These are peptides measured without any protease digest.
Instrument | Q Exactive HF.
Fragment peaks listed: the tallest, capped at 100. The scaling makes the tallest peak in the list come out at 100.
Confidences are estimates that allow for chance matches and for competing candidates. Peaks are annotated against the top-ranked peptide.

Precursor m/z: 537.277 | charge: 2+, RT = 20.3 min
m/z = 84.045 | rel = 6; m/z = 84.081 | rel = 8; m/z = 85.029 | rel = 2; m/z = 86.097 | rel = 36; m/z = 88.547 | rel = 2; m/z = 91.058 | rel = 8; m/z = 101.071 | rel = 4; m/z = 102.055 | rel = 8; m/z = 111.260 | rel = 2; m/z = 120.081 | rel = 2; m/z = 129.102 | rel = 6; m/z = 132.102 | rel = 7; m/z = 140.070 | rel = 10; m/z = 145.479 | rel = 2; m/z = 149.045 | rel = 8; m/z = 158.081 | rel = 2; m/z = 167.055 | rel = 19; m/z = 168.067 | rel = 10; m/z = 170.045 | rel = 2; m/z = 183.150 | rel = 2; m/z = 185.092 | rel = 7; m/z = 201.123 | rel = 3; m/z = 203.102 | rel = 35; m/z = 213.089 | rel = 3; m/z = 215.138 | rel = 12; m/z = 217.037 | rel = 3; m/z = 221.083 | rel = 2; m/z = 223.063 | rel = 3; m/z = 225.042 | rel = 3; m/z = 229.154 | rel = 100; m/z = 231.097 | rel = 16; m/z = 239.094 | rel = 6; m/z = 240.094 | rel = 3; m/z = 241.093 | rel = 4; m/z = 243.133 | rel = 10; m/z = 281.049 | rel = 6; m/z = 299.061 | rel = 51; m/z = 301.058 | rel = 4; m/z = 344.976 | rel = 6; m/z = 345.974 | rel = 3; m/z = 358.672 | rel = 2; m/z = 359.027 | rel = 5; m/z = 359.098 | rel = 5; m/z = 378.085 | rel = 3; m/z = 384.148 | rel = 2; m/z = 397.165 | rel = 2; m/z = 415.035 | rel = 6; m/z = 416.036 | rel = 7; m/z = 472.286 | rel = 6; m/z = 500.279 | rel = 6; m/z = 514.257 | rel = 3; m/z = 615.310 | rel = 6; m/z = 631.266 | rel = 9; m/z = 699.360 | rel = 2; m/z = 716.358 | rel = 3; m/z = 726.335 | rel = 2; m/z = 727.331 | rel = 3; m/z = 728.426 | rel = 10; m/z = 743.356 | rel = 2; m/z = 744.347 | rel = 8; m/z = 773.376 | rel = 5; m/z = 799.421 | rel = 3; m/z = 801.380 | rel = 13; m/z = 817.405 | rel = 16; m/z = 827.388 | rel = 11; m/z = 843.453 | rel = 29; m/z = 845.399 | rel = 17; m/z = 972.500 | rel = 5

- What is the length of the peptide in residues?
  9 amino acid residues.

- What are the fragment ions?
  84.045 = imm. E-H2O, 86.097 = imm. L/I, 102.055 = imm. E, 132.102 = y1+, 203.102 = a2+, 213.089 = b2-H2O+, 215.138 = int(LT), 229.154 = y2+, 231.097 = b2+, 500.279 = int(ERLT), 514.257 = int(DERL), 631.266 = b5+, 716.358 = a6+, 726.335 = b6-H2O+, 727.331 = b6-NH3+, 728.426 = y6+, 744.347 = b6+, 817.405 = a7+, 827.388 = b7-H2O+, 843.453 = y7+, 845.399 = b7+, 972.500 = y8+

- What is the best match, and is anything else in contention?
  TEDERLTPL (99%)

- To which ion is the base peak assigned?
  m/z: 229.154 | Ion: y2+ | Description: the last 2 residues (PL), charge 1+

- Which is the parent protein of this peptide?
  Collectrin (CLTRN, Q9HBJ8), residues 214 to 222.

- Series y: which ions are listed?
  y1, y2, y6, y7 and y8.